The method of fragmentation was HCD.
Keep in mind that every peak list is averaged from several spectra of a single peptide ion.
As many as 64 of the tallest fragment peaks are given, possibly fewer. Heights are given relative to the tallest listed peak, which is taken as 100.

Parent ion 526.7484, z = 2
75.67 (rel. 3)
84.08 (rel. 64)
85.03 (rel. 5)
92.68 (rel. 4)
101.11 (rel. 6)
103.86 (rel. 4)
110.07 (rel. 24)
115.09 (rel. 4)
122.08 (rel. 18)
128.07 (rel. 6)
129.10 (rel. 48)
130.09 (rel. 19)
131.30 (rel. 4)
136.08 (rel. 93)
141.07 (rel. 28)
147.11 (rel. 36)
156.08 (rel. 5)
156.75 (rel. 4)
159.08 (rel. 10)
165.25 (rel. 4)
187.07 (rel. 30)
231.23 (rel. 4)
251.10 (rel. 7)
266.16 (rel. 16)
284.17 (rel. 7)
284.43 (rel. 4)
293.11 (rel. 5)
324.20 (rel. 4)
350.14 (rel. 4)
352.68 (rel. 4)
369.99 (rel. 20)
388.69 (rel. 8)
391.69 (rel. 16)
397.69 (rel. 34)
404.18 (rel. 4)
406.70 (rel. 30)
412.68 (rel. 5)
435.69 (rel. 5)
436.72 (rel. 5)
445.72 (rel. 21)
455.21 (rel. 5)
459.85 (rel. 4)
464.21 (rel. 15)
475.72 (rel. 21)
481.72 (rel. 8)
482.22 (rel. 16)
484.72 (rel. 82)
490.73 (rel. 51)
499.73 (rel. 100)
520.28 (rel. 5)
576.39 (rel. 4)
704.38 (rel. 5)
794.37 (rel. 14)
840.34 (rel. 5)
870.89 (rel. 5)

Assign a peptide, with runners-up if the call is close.
ADYEK(+162.05)HK (very strong)

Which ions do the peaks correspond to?
147.11 [y1], 284.17 [y2], 187.07 [b2], 350.14 [b3], 129.10 [y1-H2O], 130.09 [y1-NH3], 266.16 [y2-H2O], 482.22 [y6-H2O^2], 159.08 [a2], 84.08 [Imm-K-NH3], 101.11 [Imm-K], 110.07 [Imm-H], 136.08 [Imm-Y]

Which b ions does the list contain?
b2 and b3.

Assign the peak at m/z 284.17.
The ion observed at m/z 284.17 is y2. It represents the last 2 residues (HK), charge 1+.

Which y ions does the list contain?
y1 and y2.